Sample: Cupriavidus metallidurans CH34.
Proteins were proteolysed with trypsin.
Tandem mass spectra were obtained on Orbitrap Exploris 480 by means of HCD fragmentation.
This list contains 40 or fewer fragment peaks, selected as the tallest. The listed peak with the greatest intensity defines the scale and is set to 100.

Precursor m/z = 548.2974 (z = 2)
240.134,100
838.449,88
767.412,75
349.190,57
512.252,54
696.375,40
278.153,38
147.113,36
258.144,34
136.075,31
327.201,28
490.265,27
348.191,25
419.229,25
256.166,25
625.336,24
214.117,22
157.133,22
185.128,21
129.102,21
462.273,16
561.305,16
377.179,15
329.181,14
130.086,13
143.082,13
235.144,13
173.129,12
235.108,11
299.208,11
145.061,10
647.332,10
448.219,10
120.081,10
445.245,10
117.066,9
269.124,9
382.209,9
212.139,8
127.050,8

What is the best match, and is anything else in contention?
GSIAAALYAMK
Estimated probability: 0.99

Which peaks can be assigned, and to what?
{"117.066": "a2", "127.050": "b2-H2O", "129.102": "y1-H2O", "130.086": "y1-NH3", "136.075": "Y immonium", "143.082": "internal-AA", "145.061": "b2", "147.113": "y1", "157.133": "internal-IA-CO", "185.128": "internal-IA", "214.117": "internal-AAA", "235.108": "internal-YA", "240.134": "b3-H2O", "256.166": "internal-IAA", "258.144": "b3", "278.153": "y2", "327.201": "internal-IAAA", "329.181": "b4", "348.191": "internal-ALY", "349.190": "y3", "382.209": "b5-H2O", "419.229": "internal-AALY", "512.252": "y4", "625.336": "y5", "696.375": "y6", "767.412": "y7", "838.449": "y8"}

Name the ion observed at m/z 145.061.
The ion observed at m/z 145.061 is b2. It represents the first 2 residues (GS), charge 1+.